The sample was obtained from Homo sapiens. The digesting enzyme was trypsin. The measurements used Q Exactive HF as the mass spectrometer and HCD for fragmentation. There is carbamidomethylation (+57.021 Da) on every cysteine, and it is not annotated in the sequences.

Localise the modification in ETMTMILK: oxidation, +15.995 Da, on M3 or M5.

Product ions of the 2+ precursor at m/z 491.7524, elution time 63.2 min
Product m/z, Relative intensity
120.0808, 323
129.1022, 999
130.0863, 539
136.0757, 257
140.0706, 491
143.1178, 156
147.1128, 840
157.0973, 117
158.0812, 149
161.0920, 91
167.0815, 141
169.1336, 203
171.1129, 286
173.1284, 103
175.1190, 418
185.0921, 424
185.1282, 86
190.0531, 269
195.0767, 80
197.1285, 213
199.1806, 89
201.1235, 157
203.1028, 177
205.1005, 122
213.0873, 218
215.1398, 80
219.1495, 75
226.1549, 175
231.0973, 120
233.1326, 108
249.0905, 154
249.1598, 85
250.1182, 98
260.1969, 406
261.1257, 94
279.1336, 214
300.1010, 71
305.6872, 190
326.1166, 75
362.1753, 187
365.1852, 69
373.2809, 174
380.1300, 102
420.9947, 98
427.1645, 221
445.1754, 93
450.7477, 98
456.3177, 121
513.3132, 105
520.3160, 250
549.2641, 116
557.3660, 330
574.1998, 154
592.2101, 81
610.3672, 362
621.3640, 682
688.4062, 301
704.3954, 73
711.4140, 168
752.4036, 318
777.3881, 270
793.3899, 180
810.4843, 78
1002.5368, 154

M5 is the site: ETMTM(ox)ILK. Fits M5, not M3: y4 at 520.3160 and y5 at 621.3640.

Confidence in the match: firm
Peak identities: 129.1022 (y1-H2O); 147.1128 (y1); 621.3640 (y5); 130.0863 (y1-NH3); 260.1969 (y2); 557.3660 (y5-CH4SO); 752.4036 (y6); 688.4062 (y6-CH4SO); 520.3160 (y4); 213.0873 (b2-H2O); 362.1753 (internal TM(ox)I); 203.1028 (a2); 373.2809 (y3); 456.3177 (y4-CH4SO); 231.0973 (b2); 380.1300 (internal MTM(ox)); 445.1754 (b4-H2O); 592.2101 (b5-H2O)